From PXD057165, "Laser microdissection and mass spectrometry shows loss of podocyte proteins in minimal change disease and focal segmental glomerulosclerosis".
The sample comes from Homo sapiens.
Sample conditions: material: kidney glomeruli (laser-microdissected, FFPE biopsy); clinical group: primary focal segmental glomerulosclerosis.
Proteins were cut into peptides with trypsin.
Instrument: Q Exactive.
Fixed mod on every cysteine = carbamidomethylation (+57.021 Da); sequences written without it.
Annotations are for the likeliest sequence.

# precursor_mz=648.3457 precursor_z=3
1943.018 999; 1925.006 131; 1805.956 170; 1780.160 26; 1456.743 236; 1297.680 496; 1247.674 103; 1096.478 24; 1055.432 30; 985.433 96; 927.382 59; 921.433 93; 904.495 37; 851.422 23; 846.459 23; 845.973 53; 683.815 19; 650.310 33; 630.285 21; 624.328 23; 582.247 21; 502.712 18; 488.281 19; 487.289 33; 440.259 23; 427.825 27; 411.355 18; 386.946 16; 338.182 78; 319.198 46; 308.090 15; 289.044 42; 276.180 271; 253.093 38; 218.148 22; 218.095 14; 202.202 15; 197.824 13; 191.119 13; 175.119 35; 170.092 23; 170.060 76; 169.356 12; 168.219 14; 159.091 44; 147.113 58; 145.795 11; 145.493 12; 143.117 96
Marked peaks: y1+ at 147.113; y2+ at 218.148; y3+ at 319.198; y5+ at 487.289; y8+ at 851.422; y12+ at 1247.674; y12++ at 624.328; y16++ at 845.973; y17+ at 1805.956; b2+ at 253.093; b13+ at 1456.743; parent+ at 1943.018
Suggested sequence: HDTSLK[Methyl]PISVSYNPATAK (0.35)